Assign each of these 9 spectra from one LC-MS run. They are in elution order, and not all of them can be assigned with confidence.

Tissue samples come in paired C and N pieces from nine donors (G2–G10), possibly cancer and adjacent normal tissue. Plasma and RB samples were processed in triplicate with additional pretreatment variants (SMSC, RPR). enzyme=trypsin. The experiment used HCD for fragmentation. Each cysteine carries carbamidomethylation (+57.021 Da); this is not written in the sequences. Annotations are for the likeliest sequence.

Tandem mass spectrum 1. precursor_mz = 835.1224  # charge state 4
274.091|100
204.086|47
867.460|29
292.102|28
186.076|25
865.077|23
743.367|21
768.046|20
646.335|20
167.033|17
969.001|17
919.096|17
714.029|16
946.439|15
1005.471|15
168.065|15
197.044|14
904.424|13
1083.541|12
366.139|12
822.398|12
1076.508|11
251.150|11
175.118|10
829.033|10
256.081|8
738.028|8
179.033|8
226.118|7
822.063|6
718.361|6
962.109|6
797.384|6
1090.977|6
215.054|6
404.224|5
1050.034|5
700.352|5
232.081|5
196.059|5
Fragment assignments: no ion series assigned
Putative IDs: unidentified
Measured neutral mass: 3336.460 Da

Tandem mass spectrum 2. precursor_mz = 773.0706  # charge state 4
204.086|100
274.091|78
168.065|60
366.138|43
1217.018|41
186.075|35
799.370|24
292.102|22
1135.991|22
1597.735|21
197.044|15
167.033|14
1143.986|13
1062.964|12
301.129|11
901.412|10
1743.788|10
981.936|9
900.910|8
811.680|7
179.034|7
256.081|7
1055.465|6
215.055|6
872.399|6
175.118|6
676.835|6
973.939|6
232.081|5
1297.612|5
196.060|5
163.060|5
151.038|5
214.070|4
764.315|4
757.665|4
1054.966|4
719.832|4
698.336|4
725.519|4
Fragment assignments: ox HexNAc 204.086 | ox NeuAc-H2O 274.091 | ox HexNAc-2H2O 168.065 | ox HexHexNAc 366.138 | ox HexNAc-H2O 186.075 | Y1++ 799.370 | ox NeuAc 292.102 | Y1 1597.735 | Y5++ 1143.986 | Y4++ 1062.964 | b2 301.129 | Y2++ M+1 901.412 | Y1+Fuc 1743.788 | Y3++ 981.936 | Y2++ 900.910 | Y1+Fuc++ 872.399 | y1 175.118 | Y2+Fuc++ 973.939
Putative IDs:
* YHGFLN(+1694.60)TSYHR, 90%
Modified residues: an N-glycan of composition HexNAc3Hex4Fuc1NeuAc1 on N6
Molecular formula: C129H193N23O64
Matched intensity: 72%
Backbone bonds with an ion: 2 of 10
Measured neutral mass: 3088.253 Da

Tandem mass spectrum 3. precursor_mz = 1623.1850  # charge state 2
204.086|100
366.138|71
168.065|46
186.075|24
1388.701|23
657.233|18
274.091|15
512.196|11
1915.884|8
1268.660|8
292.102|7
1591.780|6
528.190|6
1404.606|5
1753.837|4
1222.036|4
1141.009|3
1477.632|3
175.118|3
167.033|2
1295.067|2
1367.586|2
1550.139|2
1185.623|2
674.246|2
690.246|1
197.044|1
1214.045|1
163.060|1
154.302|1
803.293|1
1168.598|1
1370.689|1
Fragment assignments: no ion series assigned
Putative IDs: unidentified
Measured neutral mass: 3244.355 Da

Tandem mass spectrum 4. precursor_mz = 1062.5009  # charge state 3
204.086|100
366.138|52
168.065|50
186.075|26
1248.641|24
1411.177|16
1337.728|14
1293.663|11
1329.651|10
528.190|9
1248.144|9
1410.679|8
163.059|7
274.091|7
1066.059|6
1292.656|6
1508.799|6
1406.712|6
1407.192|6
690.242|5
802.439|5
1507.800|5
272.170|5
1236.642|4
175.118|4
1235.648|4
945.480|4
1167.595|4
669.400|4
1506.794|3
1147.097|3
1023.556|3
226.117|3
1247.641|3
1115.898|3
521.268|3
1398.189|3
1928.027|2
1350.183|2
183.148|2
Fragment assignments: ox HexNAc 204.086 | ox HexHexNAc 366.138 | ox HexNAc-2H2O 168.065 | ox HexNAc-H2O 186.075 | Y3++ 1248.641 | Y5++ M+1 1411.177 | y12 1337.728 | Y4++ 1329.651 | ox Hex2HexNAc 528.190 | Y5++ 1410.679 | Y1++ 1066.059 | y2 272.170 | y1 175.118 | Y2++ 1167.595 | y6 669.400 | Y0 1928.027
Putative IDs:
* LNYSLPTGQWVGVQLPR with an N-glycan of about 1257 Da, composition not settled, 90%
Measured neutral mass: 3184.481 Da

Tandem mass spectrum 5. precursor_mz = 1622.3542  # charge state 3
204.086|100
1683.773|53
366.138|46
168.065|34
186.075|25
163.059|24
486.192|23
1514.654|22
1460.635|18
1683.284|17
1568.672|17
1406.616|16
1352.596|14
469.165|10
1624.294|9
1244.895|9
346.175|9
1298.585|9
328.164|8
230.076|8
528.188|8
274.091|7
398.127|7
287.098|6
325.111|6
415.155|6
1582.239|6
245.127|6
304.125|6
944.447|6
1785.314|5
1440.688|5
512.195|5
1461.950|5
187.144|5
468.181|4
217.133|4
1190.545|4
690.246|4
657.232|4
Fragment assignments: no ion series assigned
Putative IDs: unknown
Measured neutral mass: 4864.041 Da

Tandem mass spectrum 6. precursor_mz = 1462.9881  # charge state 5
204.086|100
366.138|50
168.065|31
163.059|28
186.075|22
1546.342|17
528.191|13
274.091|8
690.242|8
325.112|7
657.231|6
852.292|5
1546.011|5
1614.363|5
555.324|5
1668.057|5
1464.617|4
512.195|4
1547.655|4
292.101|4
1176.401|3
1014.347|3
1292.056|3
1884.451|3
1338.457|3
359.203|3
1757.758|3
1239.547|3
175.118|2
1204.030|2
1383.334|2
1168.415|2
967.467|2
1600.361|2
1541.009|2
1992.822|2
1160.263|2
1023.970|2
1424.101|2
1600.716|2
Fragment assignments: no ion series assigned
Putative IDs: none found
Measured neutral mass: 7309.904 Da

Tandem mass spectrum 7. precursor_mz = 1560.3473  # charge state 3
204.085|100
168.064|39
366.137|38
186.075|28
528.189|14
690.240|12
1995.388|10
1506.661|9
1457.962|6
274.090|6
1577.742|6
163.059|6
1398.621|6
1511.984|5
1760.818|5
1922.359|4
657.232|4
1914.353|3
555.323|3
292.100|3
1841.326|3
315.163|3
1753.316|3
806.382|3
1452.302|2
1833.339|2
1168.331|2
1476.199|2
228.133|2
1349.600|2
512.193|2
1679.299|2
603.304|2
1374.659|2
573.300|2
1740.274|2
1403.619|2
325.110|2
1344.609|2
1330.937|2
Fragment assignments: no ion series assigned
Putative IDs: none found
Measured neutral mass: 4678.020 Da

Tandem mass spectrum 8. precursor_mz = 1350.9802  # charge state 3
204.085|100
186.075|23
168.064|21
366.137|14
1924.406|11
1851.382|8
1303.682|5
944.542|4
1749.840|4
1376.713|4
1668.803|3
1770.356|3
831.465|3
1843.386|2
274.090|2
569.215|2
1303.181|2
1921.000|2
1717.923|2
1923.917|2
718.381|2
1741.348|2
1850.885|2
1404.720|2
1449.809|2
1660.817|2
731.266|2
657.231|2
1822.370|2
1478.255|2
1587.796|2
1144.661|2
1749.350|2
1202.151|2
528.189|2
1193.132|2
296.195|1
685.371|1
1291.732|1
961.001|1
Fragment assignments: ox HexNAc 204.085 | ox HexNAc-H2O 186.075 | ox HexNAc-2H2O 168.064 | ox HexHexNAc 366.137 | Y1++ M+1 1303.682 | y8 944.542 | y7 831.465 | Y1++ 1303.181 | y16 1717.923 | y6 718.381 | Y2++ 1404.720 | y13 1449.809 | y10 1144.661 | ox Hex2HexNAc 528.189 | b3-H2O 296.195 | b6 685.371 | y11 1291.732
Putative IDs:
* LSLLEEPGNGTFTVILNQLTSR, glycosylated (about 1648 Da of glycan, composition uncertain), taking the precursor as the M+1 isotope peak, 90%
Measured neutral mass: 4049.919 Da

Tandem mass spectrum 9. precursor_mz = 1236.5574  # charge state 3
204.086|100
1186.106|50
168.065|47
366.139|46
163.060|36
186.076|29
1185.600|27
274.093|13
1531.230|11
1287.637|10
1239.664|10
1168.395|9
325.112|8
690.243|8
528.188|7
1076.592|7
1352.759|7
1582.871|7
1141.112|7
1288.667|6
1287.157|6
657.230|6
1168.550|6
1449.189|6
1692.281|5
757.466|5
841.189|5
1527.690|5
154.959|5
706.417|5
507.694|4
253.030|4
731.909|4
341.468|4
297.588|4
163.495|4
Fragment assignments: ox HexNAc 204.086 | Y1++ M+1 1186.106 | ox HexNAc-2H2O 168.065 | ox HexHexNAc 366.139 | ox HexNAc-H2O 186.076 | Y1++ 1185.600 | y10 1239.664 | ox Hex2HexNAc 528.188 | y9 1076.592 | y11 1352.759 | Y2++ 1287.157 | Y4++ 1449.189 | y6 706.417 | y12-H2O++ 731.909
Putative IDs:
* TGEAN(+1540.53)LTQIYLQEALDFIK, 90%
Modified residues: an N-glycan of composition HexNAc2Hex7 on N5
Molecular formula: C156H251N25O77
Matched intensity: 67%
Backbone bonds with an ion: 4 of 18
Measured neutral mass: 3706.650 Da